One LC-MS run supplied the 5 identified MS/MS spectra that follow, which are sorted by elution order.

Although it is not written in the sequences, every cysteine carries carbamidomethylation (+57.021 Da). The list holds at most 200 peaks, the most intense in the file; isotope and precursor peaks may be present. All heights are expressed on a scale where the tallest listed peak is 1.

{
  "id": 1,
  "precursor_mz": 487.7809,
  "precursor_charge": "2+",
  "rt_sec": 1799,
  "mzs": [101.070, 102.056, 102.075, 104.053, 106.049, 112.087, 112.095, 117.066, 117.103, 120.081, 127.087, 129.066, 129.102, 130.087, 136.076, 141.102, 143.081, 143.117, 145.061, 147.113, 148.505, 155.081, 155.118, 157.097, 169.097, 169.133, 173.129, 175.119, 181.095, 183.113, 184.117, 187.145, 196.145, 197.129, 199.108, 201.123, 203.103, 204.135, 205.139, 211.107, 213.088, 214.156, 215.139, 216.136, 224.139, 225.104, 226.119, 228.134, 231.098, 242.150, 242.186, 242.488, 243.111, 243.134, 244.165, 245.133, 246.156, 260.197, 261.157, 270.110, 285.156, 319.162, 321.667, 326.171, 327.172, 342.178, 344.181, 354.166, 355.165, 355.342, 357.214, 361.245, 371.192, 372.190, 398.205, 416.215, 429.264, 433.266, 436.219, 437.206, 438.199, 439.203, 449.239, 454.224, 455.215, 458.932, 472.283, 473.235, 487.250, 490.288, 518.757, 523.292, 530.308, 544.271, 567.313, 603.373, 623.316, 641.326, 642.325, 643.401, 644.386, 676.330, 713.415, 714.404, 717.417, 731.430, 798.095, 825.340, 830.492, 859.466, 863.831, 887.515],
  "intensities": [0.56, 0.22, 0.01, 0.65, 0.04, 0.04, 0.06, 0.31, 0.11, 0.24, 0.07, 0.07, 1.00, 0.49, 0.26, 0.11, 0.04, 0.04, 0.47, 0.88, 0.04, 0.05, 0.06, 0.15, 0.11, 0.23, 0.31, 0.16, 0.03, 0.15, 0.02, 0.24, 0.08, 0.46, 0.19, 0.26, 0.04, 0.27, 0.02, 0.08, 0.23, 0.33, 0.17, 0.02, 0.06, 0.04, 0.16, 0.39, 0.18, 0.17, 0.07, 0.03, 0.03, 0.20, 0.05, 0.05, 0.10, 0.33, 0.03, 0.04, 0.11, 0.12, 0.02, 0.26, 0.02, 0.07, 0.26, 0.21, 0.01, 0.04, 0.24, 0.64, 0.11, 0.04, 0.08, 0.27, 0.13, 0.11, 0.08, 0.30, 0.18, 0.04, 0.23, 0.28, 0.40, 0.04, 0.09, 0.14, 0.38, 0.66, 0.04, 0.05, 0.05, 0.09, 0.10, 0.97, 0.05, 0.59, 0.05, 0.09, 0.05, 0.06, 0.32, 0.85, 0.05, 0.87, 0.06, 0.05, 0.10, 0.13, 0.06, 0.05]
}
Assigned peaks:
129.102  y1-H2O
603.373  y5
147.113  y1
731.430  y6
714.404  y6-NH3
490.288  y4
361.245  y3
101.070  imm. Q
130.087  y1-NH3
145.061  b2
260.197  y2
713.415  y6-H2O
117.066  a2
344.181  internal IET
326.171  internal IET-H2O
357.214  y6-H2O 2+
102.056  imm. E
226.119  b3-H2O
371.192  internal QIE
285.156  internal GVQ
830.492  y7
242.186  y2-H2O
887.515  y8
372.190  b4
216.136  a3
327.172  internal IET-H2O 13C
102.075  imm. Q 13C
Call: SGVQIETIK
Match confidence: 99%
Modifications: none
Monoisotopic mass: 973.5444 Da

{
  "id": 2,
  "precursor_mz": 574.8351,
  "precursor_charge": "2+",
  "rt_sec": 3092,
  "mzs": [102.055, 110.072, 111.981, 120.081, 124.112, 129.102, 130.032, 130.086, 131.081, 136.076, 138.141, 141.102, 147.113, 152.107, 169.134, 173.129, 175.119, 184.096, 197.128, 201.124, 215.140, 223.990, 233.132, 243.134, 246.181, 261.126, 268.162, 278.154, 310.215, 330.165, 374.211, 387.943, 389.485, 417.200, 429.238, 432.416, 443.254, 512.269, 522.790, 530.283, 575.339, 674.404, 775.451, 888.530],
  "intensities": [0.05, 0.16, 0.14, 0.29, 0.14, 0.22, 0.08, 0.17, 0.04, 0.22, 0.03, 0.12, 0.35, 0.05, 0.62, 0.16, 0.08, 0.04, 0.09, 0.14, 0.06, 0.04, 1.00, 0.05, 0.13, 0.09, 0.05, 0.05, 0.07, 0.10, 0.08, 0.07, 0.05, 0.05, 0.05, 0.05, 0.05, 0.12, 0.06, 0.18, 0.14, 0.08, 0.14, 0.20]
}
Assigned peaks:
233.132  a2
147.113  y1
129.102  y1-H2O
888.530  y8
130.086  y1-NH3
775.451  y7
246.181  y2
330.165  internal TDL
197.128  b2-CH4SO
261.126  b2
674.404  y6
374.211  b3
417.200  internal TVTD
Call: M[Oxidation]ILTVTDLVK
Match confidence: 99%
Modifications: oxidation on M1
Monoisotopic mass: 1147.6522 Da

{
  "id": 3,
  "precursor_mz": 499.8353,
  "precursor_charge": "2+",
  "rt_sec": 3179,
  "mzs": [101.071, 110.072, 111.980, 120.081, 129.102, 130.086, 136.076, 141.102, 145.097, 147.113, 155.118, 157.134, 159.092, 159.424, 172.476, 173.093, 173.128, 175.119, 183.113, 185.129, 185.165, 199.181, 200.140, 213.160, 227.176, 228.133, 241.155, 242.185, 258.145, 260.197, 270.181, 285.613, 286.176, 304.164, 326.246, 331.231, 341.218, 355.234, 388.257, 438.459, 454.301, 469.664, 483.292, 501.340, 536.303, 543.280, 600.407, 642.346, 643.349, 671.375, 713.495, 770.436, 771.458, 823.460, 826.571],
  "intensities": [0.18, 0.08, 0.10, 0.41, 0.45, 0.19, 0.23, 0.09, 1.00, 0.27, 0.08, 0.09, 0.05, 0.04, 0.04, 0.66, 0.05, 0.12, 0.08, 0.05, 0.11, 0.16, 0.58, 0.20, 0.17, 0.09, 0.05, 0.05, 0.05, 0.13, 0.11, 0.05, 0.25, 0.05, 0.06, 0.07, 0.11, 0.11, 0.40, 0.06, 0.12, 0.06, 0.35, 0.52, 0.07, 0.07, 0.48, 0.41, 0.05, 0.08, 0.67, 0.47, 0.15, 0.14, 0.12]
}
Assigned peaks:
145.097  a2
713.495  y7
173.093  b2
600.407  y6
129.102  y1-H2O
388.257  y4
147.113  y1
286.176  b3
213.160  internal LV
130.086  y1-NH3
227.176  internal IL
199.181  internal IL-CO
260.197  y2
826.571  y8
341.218  internal VLGA
270.181  internal VLG
185.165  internal LV-CO
355.234  internal LGAL
157.134  internal AI-CO
331.231  y3
326.246  internal ILV
242.185  y2-H2O
185.129  internal AI
Call: TAILVLGALK
Match confidence: 99%
Modifications: none
Monoisotopic mass: 997.6536 Da

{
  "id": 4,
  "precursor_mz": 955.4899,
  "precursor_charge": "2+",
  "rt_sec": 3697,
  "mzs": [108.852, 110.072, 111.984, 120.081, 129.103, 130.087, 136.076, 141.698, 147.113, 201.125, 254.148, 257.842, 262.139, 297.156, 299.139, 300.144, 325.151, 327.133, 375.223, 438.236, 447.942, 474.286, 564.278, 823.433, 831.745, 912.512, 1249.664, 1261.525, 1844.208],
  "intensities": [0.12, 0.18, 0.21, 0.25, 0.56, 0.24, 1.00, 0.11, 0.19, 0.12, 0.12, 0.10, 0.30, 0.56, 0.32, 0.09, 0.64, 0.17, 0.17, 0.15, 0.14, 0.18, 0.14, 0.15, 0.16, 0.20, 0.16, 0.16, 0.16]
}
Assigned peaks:
325.151  b3
129.103  y1-H2O
297.156  a3
262.139  y2
130.087  y1-NH3
912.512  y8
147.113  y1
474.286  y4
110.072  imm. H
375.223  y3
438.236  b4
564.278  b6-H2O
201.125  internal LS
Call: [Gln->pyro-Glu]-QNVLSGMGDLHTSIVLDK
Match confidence: 90%
Modifications: cyclisation to pyroglutamate on the N-terminus
Monoisotopic mass: 1908.9615 Da

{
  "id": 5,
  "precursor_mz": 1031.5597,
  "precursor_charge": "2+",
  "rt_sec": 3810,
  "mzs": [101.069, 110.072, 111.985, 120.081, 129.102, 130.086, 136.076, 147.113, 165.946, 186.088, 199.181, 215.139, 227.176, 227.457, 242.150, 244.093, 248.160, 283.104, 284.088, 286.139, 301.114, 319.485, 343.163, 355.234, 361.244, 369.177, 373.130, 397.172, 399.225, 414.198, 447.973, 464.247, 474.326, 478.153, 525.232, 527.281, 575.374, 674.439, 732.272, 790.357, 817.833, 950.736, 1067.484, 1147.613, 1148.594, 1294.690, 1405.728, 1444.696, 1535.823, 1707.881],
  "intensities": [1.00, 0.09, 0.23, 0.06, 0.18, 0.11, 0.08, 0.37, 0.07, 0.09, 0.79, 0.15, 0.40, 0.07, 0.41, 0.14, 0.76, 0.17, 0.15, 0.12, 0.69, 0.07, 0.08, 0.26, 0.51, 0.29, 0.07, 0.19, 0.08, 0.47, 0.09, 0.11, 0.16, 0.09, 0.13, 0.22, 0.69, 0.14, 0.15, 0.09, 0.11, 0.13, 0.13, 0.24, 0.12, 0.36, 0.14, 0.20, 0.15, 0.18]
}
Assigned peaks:
101.069  imm. Q
199.181  a2
248.160  y2
575.374  y5
301.114  internal QGD
361.244  y3
414.198  internal LQGD
242.150  internal LQ
227.176  b2
147.113  y1
1294.690  y11
355.234  b3
1147.613  y10
527.281  b5
1707.881  y15
129.102  y1-H2O
474.326  y4
1535.823  y13
215.139  internal TL
1405.728  y12-NH3
674.439  y6
244.093  internal EN
286.139  internal GDL
130.086  y1-NH3
186.088  internal QG
343.163  internal NEV
120.081  imm. F
Call: LLQGDLQFTENEVTLITK
Match confidence: 99%
Modifications: none
Monoisotopic mass: 2061.0994 Da

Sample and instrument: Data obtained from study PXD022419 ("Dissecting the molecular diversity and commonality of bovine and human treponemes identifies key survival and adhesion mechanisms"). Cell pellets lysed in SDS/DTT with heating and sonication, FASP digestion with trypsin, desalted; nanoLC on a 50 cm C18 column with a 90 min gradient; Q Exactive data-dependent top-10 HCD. enzyme=trypsin. These spectra were measured on Q Exactive.